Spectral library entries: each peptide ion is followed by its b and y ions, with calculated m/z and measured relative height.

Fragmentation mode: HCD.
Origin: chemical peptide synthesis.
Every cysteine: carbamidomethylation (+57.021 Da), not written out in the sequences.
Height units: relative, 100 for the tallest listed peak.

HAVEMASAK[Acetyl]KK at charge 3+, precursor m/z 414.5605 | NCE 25
MZ=147.113 ab=56 annotation=y1
MZ=209.103 ab=20 annotation=b2
MZ=258.679 ab=7 annotation=y4 2+
MZ=275.208 ab=18 annotation=y2
MZ=302.195 ab=37 annotation=y5 2+
MZ=308.172 ab=10 annotation=b3
MZ=337.713 ab=20 annotation=y6 2+
MZ=403.234 ab=9 annotation=y7 2+
MZ=437.214 ab=83 annotation=b4
MZ=445.313 ab=25 annotation=y3
MZ=516.350 ab=36 annotation=y4
MZ=517.289 ab=8 annotation=y9 2+
MZ=552.808 ab=23 annotation=y10 2+
MZ=568.255 ab=85 annotation=b5
MZ=603.382 ab=100 annotation=y5
MZ=639.292 ab=28 annotation=b6
MZ=674.420 ab=30 annotation=y6
MZ=726.324 ab=17 annotation=b7
MZ=934.503 ab=5 annotation=y8

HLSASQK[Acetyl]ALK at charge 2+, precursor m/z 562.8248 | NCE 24
MZ=147.113 ab=5 annotation=y1
MZ=251.150 ab=72 annotation=b2
MZ=260.197 ab=4 annotation=y2
MZ=331.234 ab=2 annotation=y3
MZ=338.182 ab=4 annotation=b3
MZ=397.711 ab=4 annotation=b7 2+
MZ=409.219 ab=2 annotation=b4
MZ=433.230 ab=5 annotation=b8 2+
MZ=494.295 ab=2 annotation=y9 2+
MZ=716.430 ab=5 annotation=y6
MZ=787.467 ab=8 annotation=y7
MZ=794.416 ab=2 annotation=b7
MZ=865.453 ab=9 annotation=b8
MZ=874.499 ab=100 annotation=y8
MZ=978.537 ab=7 annotation=b9
MZ=987.583 ab=23 annotation=y9

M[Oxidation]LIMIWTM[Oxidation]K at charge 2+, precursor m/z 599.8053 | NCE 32
MZ=147.113 ab=22 annotation=y1
MZ=261.127 ab=88 annotation=b2
MZ=294.148 ab=31 annotation=y2
MZ=374.211 ab=100 annotation=b3
MZ=395.196 ab=40 annotation=y3
MZ=505.251 ab=14 annotation=b4
MZ=581.275 ab=54 annotation=y4
MZ=694.359 ab=32 annotation=y5
MZ=825.400 ab=75 annotation=y6
MZ=938.484 ab=51 annotation=y7
MZ=1051.568 ab=7 annotation=y8

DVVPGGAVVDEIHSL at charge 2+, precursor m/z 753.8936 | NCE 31
MZ=110.071 ab=7 annotation=H immonium
MZ=132.102 ab=1 annotation=y1
MZ=215.103 ab=62 annotation=b2
MZ=219.134 ab=3 annotation=y2
MZ=314.171 ab=9 annotation=b3
MZ=356.193 ab=16 annotation=y3
MZ=469.277 ab=4 annotation=y4
MZ=596.304 ab=9 annotation=b7
MZ=597.312 ab=100 annotation=y12 2+
MZ=598.320 ab=5 annotation=y5
MZ=646.846 ab=8 annotation=y13 2+
MZ=713.346 ab=12 annotation=y6
MZ=812.415 ab=18 annotation=y7
MZ=911.483 ab=9 annotation=y8
MZ=982.520 ab=3 annotation=y9
MZ=1039.542 ab=7 annotation=y10
MZ=1096.563 ab=11 annotation=y11
MZ=1193.616 ab=46 annotation=y12

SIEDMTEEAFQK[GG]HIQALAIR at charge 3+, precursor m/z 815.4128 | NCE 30
MZ=175.119 ab=16 annotation=y1
MZ=201.123 ab=54 annotation=b2
MZ=288.203 ab=5 annotation=y2
MZ=330.166 ab=7 annotation=b3
MZ=359.240 ab=14 annotation=y3
MZ=445.193 ab=26 annotation=b4
MZ=461.285 ab=3 annotation=y8 2+
MZ=472.324 ab=5 annotation=y4
MZ=543.361 ab=15 annotation=y5
MZ=582.354 ab=8 annotation=y9 2+
MZ=646.383 ab=13 annotation=y10 2+
MZ=671.420 ab=31 annotation=y6
MZ=719.917 ab=40 annotation=y11 2+
MZ=755.436 ab=47 annotation=y12 2+
MZ=784.504 ab=22 annotation=y7
MZ=819.957 ab=39 annotation=y13 2+
MZ=884.479 ab=45 annotation=y14 2+
MZ=921.563 ab=30 annotation=y8
MZ=935.003 ab=100 annotation=y15 2+
MZ=1000.523 ab=44 annotation=y16 2+
MZ=1058.036 ab=63 annotation=y17 2+
MZ=1122.557 ab=86 annotation=y18 2+
MZ=1163.701 ab=14 annotation=y9
MZ=1291.759 ab=5 annotation=y10

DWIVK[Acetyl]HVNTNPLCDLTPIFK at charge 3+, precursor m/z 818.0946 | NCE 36
MZ=147.113 ab=14 annotation=y1
MZ=294.181 ab=62 annotation=y2
MZ=302.114 ab=91 annotation=b2
MZ=415.198 ab=24 annotation=b3
MZ=504.318 ab=100 annotation=y4
MZ=514.266 ab=10 annotation=b4
MZ=568.298 ab=2 annotation=b9 2+
MZ=602.326 ab=8 annotation=y10 2+
MZ=605.366 ab=17 annotation=y5
MZ=684.372 ab=9 annotation=b5
MZ=821.430 ab=17 annotation=b6
MZ=833.477 ab=15 annotation=y7
MZ=920.499 ab=18 annotation=b7
MZ=993.507 ab=45 annotation=y8
MZ=1034.542 ab=12 annotation=b8
MZ=1106.591 ab=8 annotation=y9
MZ=1135.589 ab=3 annotation=b9
MZ=1203.644 ab=15 annotation=y10
MZ=1249.632 ab=19 annotation=b10

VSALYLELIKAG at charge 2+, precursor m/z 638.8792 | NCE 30
MZ=147.076 ab=18 annotation=y2
MZ=187.108 ab=42 annotation=b2
MZ=258.145 ab=51 annotation=b3
MZ=275.171 ab=100 annotation=y3
MZ=371.229 ab=27 annotation=b4
MZ=372.237 ab=4 annotation=y7 2+
MZ=388.255 ab=25 annotation=y4
MZ=453.768 ab=3 annotation=y8 2+
MZ=501.340 ab=24 annotation=y5
MZ=534.292 ab=10 annotation=b5
MZ=630.382 ab=46 annotation=y6
MZ=647.376 ab=7 annotation=b6
MZ=743.466 ab=56 annotation=y7
MZ=776.419 ab=14 annotation=b7
MZ=889.503 ab=13 annotation=b8
MZ=906.529 ab=83 annotation=y8
MZ=1002.587 ab=4 annotation=b9
MZ=1019.614 ab=25 annotation=y9
MZ=1090.651 ab=24 annotation=y10
MZ=1177.683 ab=28 annotation=y11

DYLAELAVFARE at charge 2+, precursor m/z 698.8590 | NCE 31
MZ=148.060 ab=1 annotation=y1
MZ=279.098 ab=100 annotation=b2
MZ=304.162 ab=12 annotation=y2
MZ=375.199 ab=13 annotation=y3
MZ=392.182 ab=53 annotation=b3
MZ=463.219 ab=21 annotation=b4
MZ=522.267 ab=42 annotation=y4
MZ=592.261 ab=17 annotation=b5
MZ=621.336 ab=50 annotation=y5
MZ=692.373 ab=81 annotation=y6
MZ=705.345 ab=7 annotation=b6
MZ=776.383 ab=9 annotation=b7
MZ=805.457 ab=62 annotation=y7
MZ=875.451 ab=2 annotation=b8
MZ=934.499 ab=62 annotation=y8
MZ=1005.536 ab=84 annotation=y9
MZ=1118.620 ab=22 annotation=y10

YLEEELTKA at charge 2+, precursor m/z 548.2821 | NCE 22
MZ=218.150 ab=12 annotation=y2
MZ=277.155 ab=67 annotation=b2
MZ=319.198 ab=9 annotation=y3
MZ=406.197 ab=11 annotation=b3
MZ=410.208 ab=3 annotation=y7 2+
MZ=432.282 ab=5 annotation=y4
MZ=466.750 ab=4 annotation=y8 2+
MZ=503.758 ab=31 annotation=b8 2+
MZ=535.240 ab=5 annotation=b4
MZ=561.324 ab=9 annotation=y5
MZ=664.282 ab=5 annotation=b5
MZ=690.367 ab=19 annotation=y6
MZ=777.367 ab=6 annotation=b6
MZ=819.409 ab=100 annotation=y7
MZ=878.414 ab=13 annotation=b7
MZ=932.494 ab=12 annotation=y8

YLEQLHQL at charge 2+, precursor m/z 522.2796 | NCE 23
MZ=132.102 ab=1 annotation=y1
MZ=260.160 ab=4 annotation=y2
MZ=277.155 ab=58 annotation=b2
MZ=384.206 ab=4 annotation=y6 2+
MZ=397.219 ab=16 annotation=y3
MZ=406.197 ab=10 annotation=b3
MZ=440.748 ab=6 annotation=y7 2+
MZ=456.732 ab=9 annotation=b7 2+
MZ=510.303 ab=12 annotation=y4
MZ=534.256 ab=5 annotation=b4
MZ=638.362 ab=18 annotation=y5
MZ=647.340 ab=3 annotation=b5
MZ=767.405 ab=100 annotation=y6
MZ=784.399 ab=4 annotation=b6
MZ=880.489 ab=16 annotation=y7
MZ=912.457 ab=1 annotation=b7

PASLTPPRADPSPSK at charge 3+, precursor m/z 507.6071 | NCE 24
MZ=147.113 ab=4 annotation=y1
MZ=169.097 ab=28 annotation=b2
MZ=256.129 ab=9 annotation=b3
MZ=331.198 ab=9 annotation=y3
MZ=369.213 ab=5 annotation=b4
MZ=470.261 ab=8 annotation=b5
MZ=503.769 ab=73 annotation=b10 2+
MZ=515.282 ab=76 annotation=y5
MZ=526.280 ab=24 annotation=y10 2+
MZ=576.804 ab=24 annotation=y11 2+
MZ=595.812 ab=5 annotation=b12 2+
MZ=633.346 ab=11 annotation=y12 2+
MZ=676.862 ab=100 annotation=y13 2+
MZ=687.854 ab=3 annotation=b14 2+
MZ=712.381 ab=44 annotation=y14 2+
MZ=1051.553 ab=2 annotation=y10

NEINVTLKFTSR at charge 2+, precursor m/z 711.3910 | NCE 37
MZ=175.119 ab=19 annotation=y1
MZ=244.093 ab=100 annotation=b2
MZ=262.151 ab=7 annotation=y2
MZ=357.177 ab=34 annotation=b3
MZ=363.199 ab=11 annotation=y3
MZ=426.751 ab=6 annotation=y7 2+
MZ=471.220 ab=9 annotation=b4
MZ=476.285 ab=4 annotation=y8 2+
MZ=510.267 ab=35 annotation=y4
MZ=533.306 ab=6 annotation=y9 2+
MZ=570.288 ab=4 annotation=b5
MZ=589.848 ab=5 annotation=y10 2+
MZ=638.362 ab=30 annotation=y5
MZ=751.446 ab=28 annotation=y6
MZ=852.494 ab=85 annotation=y7
MZ=951.562 ab=36 annotation=y8
MZ=1065.605 ab=85 annotation=y9
MZ=1178.689 ab=25 annotation=y10

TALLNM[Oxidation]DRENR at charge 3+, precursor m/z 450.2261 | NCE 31
MZ=173.092 ab=64 annotation=b2
MZ=175.119 ab=18 annotation=y1
MZ=286.176 ab=7 annotation=b3
MZ=287.656 ab=33 annotation=y4 2+
MZ=289.162 ab=36 annotation=y2
MZ=345.170 ab=4 annotation=y5 2+
MZ=418.204 ab=4 annotation=y3
MZ=418.688 ab=4 annotation=y6 2+
MZ=475.709 ab=42 annotation=y7 2+
MZ=532.251 ab=76 annotation=y8 2+
MZ=574.306 ab=9 annotation=y4
MZ=588.793 ab=100 annotation=y9 2+
MZ=624.312 ab=24 annotation=y10 2+

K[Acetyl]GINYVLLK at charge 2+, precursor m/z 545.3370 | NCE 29
MZ=147.113 ab=86 annotation=y1
MZ=228.134 ab=75 annotation=b2
MZ=260.197 ab=50 annotation=y2
MZ=341.218 ab=62 annotation=b3
MZ=373.281 ab=58 annotation=y3
MZ=455.261 ab=26 annotation=b4
MZ=472.349 ab=25 annotation=y4
MZ=618.325 ab=11 annotation=b5
MZ=635.413 ab=56 annotation=y5
MZ=717.393 ab=27 annotation=b6
MZ=749.456 ab=100 annotation=y6
MZ=830.477 ab=12 annotation=b7
MZ=862.540 ab=52 annotation=y7
MZ=919.561 ab=93 annotation=y8
MZ=943.561 ab=9 annotation=b8